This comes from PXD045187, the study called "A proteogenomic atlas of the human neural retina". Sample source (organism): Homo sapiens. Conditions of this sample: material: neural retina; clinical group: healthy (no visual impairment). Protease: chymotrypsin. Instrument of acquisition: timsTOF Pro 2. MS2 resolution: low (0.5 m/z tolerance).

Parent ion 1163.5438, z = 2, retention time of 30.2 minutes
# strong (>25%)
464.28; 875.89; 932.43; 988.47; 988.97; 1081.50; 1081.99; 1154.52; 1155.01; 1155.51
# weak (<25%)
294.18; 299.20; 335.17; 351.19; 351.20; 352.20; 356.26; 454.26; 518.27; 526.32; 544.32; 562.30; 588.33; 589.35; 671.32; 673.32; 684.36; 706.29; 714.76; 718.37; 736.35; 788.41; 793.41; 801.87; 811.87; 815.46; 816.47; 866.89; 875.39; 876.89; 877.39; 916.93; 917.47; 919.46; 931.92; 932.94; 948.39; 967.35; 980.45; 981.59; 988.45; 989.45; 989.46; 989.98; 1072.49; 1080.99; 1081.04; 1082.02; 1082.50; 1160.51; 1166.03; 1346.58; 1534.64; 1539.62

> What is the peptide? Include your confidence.
1. LNKMTEAQEDGQSTSELIGQF (99%)

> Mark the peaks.
294.18 is y2; 351.20 is y3; 356.26 is b3; 464.28 is y4; 588.33 is b5; 706.29 is y6; 788.41 is b7; 793.41 is y7; 877.39 is y8-17; 932.43 is b17^2; 981.59 is y9; 988.97 is b18^2; 1081.50 is b20^2; 1154.52 is prec-18^2; 1155.51 is prec-17^2; 1160.51 is b10

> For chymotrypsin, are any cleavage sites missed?
Count: 2. Location: after L1 and L17.